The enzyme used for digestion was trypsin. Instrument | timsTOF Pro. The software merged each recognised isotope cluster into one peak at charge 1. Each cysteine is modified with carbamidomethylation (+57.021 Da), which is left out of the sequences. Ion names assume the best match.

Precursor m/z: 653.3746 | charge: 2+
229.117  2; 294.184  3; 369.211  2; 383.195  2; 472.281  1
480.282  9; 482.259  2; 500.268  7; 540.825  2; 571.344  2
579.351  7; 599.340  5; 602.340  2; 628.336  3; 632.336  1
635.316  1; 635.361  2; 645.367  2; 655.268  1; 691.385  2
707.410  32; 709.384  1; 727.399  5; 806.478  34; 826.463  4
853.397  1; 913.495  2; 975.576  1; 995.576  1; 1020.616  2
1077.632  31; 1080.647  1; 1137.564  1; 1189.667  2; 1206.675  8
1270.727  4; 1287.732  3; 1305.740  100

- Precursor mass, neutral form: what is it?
  1304.735 Da. Working: subtract the proton mass 1.00728 from the m/z, then multiply by 2.

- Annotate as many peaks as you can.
  294.184 -> y2; 480.282 -> y4; 579.351 -> y5; 707.410 -> y6; 806.478 -> y7; 1020.616 -> y8; 1077.632 -> y9; 1206.675 -> y10; 229.117 -> b2; 500.268 -> b4; 599.340 -> b5; 727.399 -> b6; 826.463 -> b7; 913.495 -> b8; 482.259 -> b4-18; 709.384 -> b6-18; 571.344 -> a5; 1305.740 -> p

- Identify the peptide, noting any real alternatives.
  VEGK[+86.0368]VQVSVFK
Reliability: strong, 90%

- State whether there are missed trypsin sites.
  Missed cleavages: none.

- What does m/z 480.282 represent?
  m/z 480.282: y4, the last 4 residues (SVFK), charge 1+.